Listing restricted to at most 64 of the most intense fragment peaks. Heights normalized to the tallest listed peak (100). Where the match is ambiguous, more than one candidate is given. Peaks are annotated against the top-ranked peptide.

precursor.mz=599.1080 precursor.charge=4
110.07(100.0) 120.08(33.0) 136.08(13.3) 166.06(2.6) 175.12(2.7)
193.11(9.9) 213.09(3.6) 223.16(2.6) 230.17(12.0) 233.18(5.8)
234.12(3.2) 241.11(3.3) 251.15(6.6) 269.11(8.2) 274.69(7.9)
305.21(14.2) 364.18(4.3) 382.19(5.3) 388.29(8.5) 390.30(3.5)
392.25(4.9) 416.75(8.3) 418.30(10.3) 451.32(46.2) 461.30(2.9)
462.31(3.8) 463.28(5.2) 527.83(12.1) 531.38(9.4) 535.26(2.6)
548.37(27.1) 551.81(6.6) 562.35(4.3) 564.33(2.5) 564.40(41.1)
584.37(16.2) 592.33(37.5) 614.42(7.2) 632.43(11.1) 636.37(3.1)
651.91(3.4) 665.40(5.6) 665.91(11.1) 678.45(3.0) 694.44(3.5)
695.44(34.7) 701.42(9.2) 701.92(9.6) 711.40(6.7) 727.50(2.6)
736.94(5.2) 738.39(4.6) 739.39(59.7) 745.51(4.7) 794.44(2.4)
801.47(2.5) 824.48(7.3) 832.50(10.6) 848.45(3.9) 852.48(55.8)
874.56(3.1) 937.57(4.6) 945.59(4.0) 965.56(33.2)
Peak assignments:
mz,ion
136.08,imm(Y)
274.69,y2++
305.21,cleaved tag
451.32,y1+
462.31,b3++
527.83,b4++
548.37,y2+
584.37,b5++
665.91,b6++
701.42,b7++
701.92,b7++ 13C
736.94,b8++
801.47,b9++
Suggested sequence: [TMTpro]-K[TMTpro]SVMLYAAEMIPK[TMTpro] 0.98
Formula: C91[13C]21H188N18[15N]6O27S2
Calculated monoisotopic mass: 2392.4044 Da
Share of listed intensity explained: 22%
Backbone bonds with an ion: 9 of 12
Precursor neutral mass: 2392.403 Da
Order not fixed by the main ion series: K1-V3, M10-I11

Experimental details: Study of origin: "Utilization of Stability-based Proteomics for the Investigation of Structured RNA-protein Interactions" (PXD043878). Taxon: Homo sapiens. Experimental condition: strain: LNCaP; material: nuclear lysate. Enzymatic digestion was performed using trypsin. MS instrument: Orbitrap Exploris 480 | fragmentation: HCD.